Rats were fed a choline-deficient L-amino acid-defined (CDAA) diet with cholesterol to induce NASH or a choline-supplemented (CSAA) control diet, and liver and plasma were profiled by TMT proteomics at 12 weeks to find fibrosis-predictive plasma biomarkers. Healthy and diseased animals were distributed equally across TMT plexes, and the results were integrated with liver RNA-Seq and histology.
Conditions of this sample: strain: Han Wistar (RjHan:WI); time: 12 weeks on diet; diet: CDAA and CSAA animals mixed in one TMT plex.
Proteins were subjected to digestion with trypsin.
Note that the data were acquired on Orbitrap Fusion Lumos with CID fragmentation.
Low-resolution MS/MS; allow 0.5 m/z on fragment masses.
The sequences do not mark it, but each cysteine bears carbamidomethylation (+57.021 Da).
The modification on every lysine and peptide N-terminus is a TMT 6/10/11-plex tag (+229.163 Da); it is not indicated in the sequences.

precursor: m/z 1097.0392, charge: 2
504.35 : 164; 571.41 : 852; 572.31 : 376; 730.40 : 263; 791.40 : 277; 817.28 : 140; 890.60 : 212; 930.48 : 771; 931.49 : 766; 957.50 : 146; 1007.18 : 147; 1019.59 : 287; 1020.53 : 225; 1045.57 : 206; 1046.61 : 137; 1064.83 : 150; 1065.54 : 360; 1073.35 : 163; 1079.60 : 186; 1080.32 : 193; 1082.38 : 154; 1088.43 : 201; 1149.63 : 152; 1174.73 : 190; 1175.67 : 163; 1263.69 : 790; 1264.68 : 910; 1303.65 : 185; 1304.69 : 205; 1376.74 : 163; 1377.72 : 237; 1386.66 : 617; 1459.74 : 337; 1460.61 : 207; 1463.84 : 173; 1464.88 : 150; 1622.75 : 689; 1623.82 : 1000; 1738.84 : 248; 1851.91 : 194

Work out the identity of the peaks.
504.35 = y4+; 730.40 = y6+ +PE; 817.28 = y7+ +S; 930.48 = y8+ +L; 1045.57 = y9+ +D; 1174.73 = y10+ +E; 1303.65 = y11+ +E; 1459.74 = y13+ +GV; 1622.75 = y14+ +Y; 571.41 = b3+ +ILD; 791.40 = b5+ +YG; 890.60 = b6+ +V; 1019.59 = b7+ +E; 1263.69 = b9+ +ED; 1376.74 = b10+ +L; 1463.84 = b11+ +S; 1088.43 = precursor-H2O++; 572.31 = b3+ 13C; 1020.53 = b7+ 13C; 1046.61 = y9+ 13C; 1175.67 = y10+ 13C; 1460.61 = y13+ 13C; 1464.88 = b11+ 13C

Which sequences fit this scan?
ILDYGVEEDLSPEEAER (0.99)

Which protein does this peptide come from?
Proline dehydrogenase (Prodh, F1MAR6), residues 167 to 183.

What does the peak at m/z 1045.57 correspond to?
The signal at m/z 1045.57 is annotated y9+: the last 9 residues (DLSPEEAER), charge 1+.

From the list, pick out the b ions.
b3, b5, b6, b7, b9, b10 and b11.

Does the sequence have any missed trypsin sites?
Missed cleavages: none.